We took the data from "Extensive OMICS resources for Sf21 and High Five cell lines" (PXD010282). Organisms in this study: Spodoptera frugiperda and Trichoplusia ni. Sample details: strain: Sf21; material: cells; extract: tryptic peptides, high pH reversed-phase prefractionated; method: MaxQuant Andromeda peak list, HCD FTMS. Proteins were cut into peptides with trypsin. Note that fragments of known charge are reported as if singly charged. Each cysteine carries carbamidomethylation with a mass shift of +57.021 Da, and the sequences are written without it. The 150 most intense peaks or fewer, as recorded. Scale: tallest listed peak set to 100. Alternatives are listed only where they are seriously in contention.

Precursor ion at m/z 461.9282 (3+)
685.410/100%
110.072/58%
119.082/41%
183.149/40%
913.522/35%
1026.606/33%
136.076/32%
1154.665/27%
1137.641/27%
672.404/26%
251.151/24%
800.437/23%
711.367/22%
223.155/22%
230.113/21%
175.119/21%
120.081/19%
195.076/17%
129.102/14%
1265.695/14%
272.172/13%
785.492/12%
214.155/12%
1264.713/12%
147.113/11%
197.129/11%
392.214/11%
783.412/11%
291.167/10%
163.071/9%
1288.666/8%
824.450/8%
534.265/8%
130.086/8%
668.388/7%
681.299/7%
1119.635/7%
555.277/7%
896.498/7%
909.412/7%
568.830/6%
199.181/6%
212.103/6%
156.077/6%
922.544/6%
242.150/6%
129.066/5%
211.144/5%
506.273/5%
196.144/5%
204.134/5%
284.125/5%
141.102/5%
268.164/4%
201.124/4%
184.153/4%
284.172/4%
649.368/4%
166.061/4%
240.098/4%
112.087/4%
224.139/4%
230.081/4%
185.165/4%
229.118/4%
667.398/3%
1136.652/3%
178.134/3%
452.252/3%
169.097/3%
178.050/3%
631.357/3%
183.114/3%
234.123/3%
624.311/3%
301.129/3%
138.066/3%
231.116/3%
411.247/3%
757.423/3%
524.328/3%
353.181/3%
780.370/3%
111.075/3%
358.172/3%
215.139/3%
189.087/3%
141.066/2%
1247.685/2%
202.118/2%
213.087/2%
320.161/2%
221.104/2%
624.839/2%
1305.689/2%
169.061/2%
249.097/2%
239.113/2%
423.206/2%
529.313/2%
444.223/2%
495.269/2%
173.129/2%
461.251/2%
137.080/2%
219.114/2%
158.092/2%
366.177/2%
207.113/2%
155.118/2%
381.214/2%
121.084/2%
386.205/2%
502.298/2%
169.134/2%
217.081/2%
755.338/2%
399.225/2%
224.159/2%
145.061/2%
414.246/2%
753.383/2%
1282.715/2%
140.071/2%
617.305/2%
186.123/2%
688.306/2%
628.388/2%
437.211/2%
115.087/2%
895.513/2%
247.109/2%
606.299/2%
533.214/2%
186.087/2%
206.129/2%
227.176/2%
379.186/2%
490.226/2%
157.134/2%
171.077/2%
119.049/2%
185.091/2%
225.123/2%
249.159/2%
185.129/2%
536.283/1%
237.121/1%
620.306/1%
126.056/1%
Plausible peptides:
1) TQQLLDGSLRPR | very strong, 99%
Formula: C58H102N20O19
Calculated mass: 1382.7630 Da
Mass error: -0.2 ppm
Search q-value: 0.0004
Measured neutral mass: 1382.763 Da
Residues the ladder does not order: S8-R10
Peak identities: 685.410 [y6]; 913.522 [y8]; 1026.606 [y9]; 1154.665 [y10]; 1137.641 [y10-NH3]; 800.437 [y7]; 230.113 [b2]; 175.119 [y1]; 1265.695 [y11-NH3]; 272.172 [y2]; 1264.713 [y11-H2O]; 392.214 [y7-NH3 2+]; 783.412 [y7-NH3]; 668.388 [y6-NH3]; 896.498 [y8-NH3]; 568.830 [y10-H2O 2+]; 212.103 [b2-H2O]; 112.087 [immonium R-NH3]; 667.398 [y6-H2O]; 1136.652 [y10-H2O]; 231.116 [b2 M+1]; 411.247 [y3-NH3]; 524.328 [y4-NH3]; 358.172 [b3]; 202.118 [a2]; 213.087 [b2-NH3]; 158.092 [y1-NH3]; 399.225 [internal LLDG]; 414.246 [internal GSLR]; 1282.715 [y11]; 628.388 [y5]; 895.513 [y8-H2O]; 206.129 [y3-NH3 2+]